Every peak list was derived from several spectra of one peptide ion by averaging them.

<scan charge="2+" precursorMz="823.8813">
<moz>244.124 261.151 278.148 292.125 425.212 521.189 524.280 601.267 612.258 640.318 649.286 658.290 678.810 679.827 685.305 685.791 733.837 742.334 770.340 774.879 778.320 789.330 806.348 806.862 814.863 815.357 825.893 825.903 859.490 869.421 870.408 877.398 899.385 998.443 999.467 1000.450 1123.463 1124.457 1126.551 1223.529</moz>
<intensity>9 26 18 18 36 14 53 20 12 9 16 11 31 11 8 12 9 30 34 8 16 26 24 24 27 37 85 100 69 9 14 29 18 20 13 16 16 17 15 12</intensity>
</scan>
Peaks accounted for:
- y2 +MK, 278.148
- y3 +F, 425.212
- y4 +V, 524.280
- y6 +MD, 770.340
- y7 +V, 869.421
- y8 +E, 998.443
- y9 +K, 1126.551
- y12++ +QND, 742.334
- b2 +YQ, 292.125
- b4 +ND, 521.189
- b5 +K, 649.286
- b6 +E, 778.320
- b7 +V, 877.398
- b9 +MD, 1123.463
- b11++ +VF, 685.305
- y10-H2O, 1223.529
- y12-NH3++, 733.837
- parent-H2O++, 814.863
- parent-NH3++, 815.357
- internal DK, 244.124
- b9 isotope, 1124.457
Best match: YQNDKEVMDVFMK, confident
Bond coverage: 9 of 12 | Residues whose order the peaks leave open: N3-D4, M8-D9, M12-K13

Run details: Organism of origin: Zea mays. Fragmentation mode: CID.